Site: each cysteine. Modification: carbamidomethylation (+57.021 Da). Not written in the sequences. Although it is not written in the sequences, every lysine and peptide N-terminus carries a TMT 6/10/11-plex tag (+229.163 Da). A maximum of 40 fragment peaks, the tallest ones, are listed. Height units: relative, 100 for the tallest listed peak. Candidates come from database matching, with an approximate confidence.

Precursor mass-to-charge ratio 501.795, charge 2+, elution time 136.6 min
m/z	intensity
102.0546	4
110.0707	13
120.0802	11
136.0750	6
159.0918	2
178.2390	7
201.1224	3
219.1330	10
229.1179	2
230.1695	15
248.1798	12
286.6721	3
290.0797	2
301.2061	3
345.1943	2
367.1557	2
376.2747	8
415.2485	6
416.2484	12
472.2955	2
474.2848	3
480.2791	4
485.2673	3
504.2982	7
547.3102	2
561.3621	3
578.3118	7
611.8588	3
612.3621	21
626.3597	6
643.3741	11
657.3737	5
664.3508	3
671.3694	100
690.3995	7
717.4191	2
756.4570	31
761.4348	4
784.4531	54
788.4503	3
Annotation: 159.0918 [W immonium] | 201.1224 [y2-H2O] | 219.1330 [y2] | 230.1695 [intact tag] | 416.2484 [b1] | 485.2673 [b2-H2O] | 643.3741 [a4] | 671.3694 [b4] | 756.4570 [a5] | 784.4531 [b5]
Ranked matches: {"WSPAIIS": "favoured, 80%"}
Measured neutral mass: 1001.575 Da

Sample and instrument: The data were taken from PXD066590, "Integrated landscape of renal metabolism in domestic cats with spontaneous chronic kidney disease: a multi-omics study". Origin (species): Felis catus. Conditions of this sample: material: kidney cortex. The peptides come from proteins digested with trypsin. The measurements were made on Orbitrap Fusion Lumos.